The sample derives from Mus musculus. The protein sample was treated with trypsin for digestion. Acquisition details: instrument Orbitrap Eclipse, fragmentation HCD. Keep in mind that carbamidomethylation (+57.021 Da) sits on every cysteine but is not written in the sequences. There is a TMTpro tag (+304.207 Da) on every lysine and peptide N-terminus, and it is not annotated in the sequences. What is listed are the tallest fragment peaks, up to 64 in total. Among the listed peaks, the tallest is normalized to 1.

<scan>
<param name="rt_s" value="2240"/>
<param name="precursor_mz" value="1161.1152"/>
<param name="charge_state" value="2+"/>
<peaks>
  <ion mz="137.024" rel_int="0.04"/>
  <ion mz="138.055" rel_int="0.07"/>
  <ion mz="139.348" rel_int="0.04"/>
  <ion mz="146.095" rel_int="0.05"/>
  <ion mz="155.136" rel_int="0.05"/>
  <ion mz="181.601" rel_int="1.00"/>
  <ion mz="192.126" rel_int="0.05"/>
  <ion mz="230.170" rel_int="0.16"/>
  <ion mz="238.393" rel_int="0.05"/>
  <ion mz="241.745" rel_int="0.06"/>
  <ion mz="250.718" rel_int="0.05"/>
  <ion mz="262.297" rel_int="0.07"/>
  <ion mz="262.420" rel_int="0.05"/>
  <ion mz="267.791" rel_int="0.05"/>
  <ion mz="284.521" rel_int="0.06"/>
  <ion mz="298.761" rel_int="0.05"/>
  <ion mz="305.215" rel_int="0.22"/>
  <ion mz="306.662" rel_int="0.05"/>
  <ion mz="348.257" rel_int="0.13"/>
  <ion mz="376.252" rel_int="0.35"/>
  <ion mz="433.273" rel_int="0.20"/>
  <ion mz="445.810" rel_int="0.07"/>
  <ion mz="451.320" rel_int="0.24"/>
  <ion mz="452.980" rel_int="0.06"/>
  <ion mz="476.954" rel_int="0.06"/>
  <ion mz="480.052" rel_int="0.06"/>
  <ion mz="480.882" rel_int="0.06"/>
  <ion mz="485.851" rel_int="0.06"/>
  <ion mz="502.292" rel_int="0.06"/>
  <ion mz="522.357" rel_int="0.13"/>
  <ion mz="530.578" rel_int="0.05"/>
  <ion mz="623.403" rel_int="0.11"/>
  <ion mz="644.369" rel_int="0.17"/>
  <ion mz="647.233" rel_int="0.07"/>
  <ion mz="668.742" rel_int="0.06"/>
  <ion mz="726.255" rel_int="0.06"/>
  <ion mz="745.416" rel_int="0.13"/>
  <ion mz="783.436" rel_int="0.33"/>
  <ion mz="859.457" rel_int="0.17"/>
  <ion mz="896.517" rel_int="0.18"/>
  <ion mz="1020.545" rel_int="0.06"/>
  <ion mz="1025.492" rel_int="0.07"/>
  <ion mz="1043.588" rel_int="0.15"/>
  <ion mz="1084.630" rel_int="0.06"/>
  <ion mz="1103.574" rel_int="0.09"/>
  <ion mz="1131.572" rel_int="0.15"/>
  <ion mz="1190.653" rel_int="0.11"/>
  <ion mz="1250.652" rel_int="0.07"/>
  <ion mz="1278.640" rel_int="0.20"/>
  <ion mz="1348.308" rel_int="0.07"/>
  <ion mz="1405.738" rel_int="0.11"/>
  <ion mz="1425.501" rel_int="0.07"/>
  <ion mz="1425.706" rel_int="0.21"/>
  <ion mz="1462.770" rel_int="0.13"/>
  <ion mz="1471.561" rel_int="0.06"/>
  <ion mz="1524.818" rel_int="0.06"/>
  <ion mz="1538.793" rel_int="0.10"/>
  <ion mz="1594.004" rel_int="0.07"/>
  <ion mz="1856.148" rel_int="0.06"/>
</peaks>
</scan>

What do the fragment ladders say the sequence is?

Precursor (2+) at m/z 1161.1152: neutral mass 2320.216 Da.

y ions in order from the C-terminus, measured from water plus a proton (19.018):
y1 451.320: +432.302 = K(+304.21)
y2 522.357: +71.037 = A
y3 623.403: +101.046 = T
y4 783.436: +160.033 = C(+57.02)
y5 896.517: +113.081 = L/I
y6 1043.588: +147.071 = F
y7 1190.653: +147.065 = F
y9 1405.738: +215.085 = possibly N + T, or Q + S
y10 1462.770: +57.032 = G
How far from the last y ion to MH+? 858.45 = an open gap

b series from the N-terminal end, starting value H+ (1.007):
b1 376.252: +375.245 = A with the terminal +304.21
b2 433.273: +57.021 = G
b4 644.369: +211.096 = possibly N + P
b5 745.416: +101.047 = T
b6 859.457: +114.041 = N
b ion 1131.572: +272.115 = an open gap
b ion 1278.640: +147.068 = F
b ion 1425.706: +147.066 = F
b ion 1538.793: +113.087 = L/I

From these steps alone: AG[gap 211.096]TNG[gap 215.085]FFLCTAK. Each L may be isoleucine.

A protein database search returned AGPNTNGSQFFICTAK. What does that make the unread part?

211.096 = PN (calculated 211.096)
215.085 = SQ (calculated 215.091)
The peptide's calculated mass is 2320.213 Da.

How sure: near certain
Fragment ions: 305.215 (cleaved tag), 348.257 (a1), 376.252 (b1), 433.273 (b2), 451.320 (y1), 522.357 (y2), 623.403 (y3), 644.369 (b4), 745.416 (b5), 783.436 (y4), 859.457 (b6), 896.517 (y5), 1043.588 (y6), 1103.574 (a9), 1131.572 (b9), 1190.653 (y7), 1250.652 (a10), 1278.640 (b10), 1405.738 (y9), 1425.706 (b11), 1462.770 (y10), 1538.793 (b12)